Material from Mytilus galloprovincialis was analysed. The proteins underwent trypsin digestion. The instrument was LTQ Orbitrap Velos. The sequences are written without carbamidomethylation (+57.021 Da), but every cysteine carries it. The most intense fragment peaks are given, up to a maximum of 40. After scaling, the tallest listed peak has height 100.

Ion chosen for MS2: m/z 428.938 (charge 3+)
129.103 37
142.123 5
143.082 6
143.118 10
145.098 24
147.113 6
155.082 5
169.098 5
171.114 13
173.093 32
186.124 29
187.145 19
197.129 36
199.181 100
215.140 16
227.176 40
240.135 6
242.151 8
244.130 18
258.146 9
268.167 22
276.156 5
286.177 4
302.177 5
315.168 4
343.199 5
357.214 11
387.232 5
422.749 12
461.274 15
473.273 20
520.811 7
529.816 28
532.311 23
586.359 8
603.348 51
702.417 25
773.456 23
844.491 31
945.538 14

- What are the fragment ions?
  147.113: y(1) +K, 276.156: y(2) +E, 461.274: y(4) +GK, 532.311: y(5) +A, 603.348: y(6) +A, 302.177: y(6)++, 702.417: y(7) +V, 773.456: y(8) +A, 387.232: y(8)++, 844.491: y(9) +A, 422.749: y(9)++, 945.538: y(10) +T, 473.273: y(10)++, 529.816: y(11)++ +L, 586.359: y(12)++ +L, 227.176: b(2) +LL, 129.103: y(1)-H2O, 258.146: y(2)-H2O, 343.199: y(7)-NH3++, 520.811: y(11)-H2O++, 199.181: a(2), 143.082: int(AA), 143.118: int(AV-CO), 145.098: int(TA-CO), 155.082: int(TA-H2O), 171.114: int(AV), 173.093: int(TA), 186.124: int(GK), 187.145: int(LT-CO), 197.129: int(LT-H2O), 215.140: int(LT), 242.151: int(AAV), 244.130: int(TAA), 268.167: int(LTA-H2O), 286.177: int(LTA), 315.168: int(GKE), 357.214: int(LTAA)

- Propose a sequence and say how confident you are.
  1) LLLTAAVAAGKEK: 0.99